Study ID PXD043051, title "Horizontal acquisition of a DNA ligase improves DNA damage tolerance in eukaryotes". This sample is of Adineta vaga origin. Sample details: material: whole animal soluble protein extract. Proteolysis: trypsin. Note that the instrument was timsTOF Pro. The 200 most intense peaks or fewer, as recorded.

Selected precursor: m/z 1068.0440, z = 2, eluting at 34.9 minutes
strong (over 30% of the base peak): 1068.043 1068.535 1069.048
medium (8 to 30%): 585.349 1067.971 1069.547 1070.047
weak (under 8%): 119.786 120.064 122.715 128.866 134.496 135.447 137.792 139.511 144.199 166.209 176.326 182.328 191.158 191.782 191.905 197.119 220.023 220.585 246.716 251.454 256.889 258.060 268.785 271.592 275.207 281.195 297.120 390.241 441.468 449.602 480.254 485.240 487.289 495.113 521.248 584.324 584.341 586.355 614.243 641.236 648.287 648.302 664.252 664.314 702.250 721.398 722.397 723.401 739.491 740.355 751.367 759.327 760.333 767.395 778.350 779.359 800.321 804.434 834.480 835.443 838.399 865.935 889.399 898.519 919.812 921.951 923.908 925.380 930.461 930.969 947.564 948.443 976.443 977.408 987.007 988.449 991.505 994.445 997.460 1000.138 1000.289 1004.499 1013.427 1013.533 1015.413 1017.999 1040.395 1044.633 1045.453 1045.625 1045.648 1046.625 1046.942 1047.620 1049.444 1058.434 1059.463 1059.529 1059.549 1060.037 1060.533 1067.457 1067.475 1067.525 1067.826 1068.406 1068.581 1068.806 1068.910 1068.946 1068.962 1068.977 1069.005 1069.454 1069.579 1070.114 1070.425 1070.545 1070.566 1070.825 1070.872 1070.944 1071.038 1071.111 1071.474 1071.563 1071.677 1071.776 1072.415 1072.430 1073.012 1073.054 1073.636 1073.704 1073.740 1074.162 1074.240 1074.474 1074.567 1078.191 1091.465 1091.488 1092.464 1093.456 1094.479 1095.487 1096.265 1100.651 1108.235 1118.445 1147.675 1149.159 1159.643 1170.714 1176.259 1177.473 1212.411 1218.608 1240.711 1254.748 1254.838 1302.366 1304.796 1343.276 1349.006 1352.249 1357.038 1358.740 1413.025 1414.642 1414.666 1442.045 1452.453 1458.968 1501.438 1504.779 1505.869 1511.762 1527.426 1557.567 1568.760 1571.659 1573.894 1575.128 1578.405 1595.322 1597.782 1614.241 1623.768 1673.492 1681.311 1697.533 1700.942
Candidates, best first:
#1 YIQENEQADPLIHPPDKK 0.99
Modified residues: none
Theoretical neutral mass: 2134.0695 Da
Mass error: +1.9 ppm
Cleavages seen: 12 of 17
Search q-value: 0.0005
Protein: Guanine nucleotide-binding protein subunit gamma (EDS130_LOCUS7953, A0A813WVK3)
Location: 41-58
Precursor neutral mass: 2134.073 Da
Order taken from the database: Y1-Q3, E4-N5, Q7-A8
Assigned peaks: y2+ +KK 275.207; y3+ +D 390.241; y4+ +P 487.289; y5+ +P 584.341; y6+ +H 721.398; y7+ +I 834.480; y8+ +L 947.564; y9+ +P 1044.633; y10+ +D 1159.643; y12+ +QA 1358.740; y15++ +ENE 865.935; b5+ 648.302; b8+ +EQA 976.443; b9+ +D 1091.465; b12+ +PLI 1414.666; b6-H2O+ 759.327; b16-H2O++ 921.951; a8+ 948.443; precursor-NH3++ 1059.529; precursor++ 1068.043; y6+ isotope 722.397; y6+ 2nd isotope 723.401; b6-H2O+ isotope 760.333; precursor-NH3++ isotope 1060.037; precursor-NH3++ 2nd isotope 1060.533; precursor++ isotope 1068.535; b9+ isotope 1092.464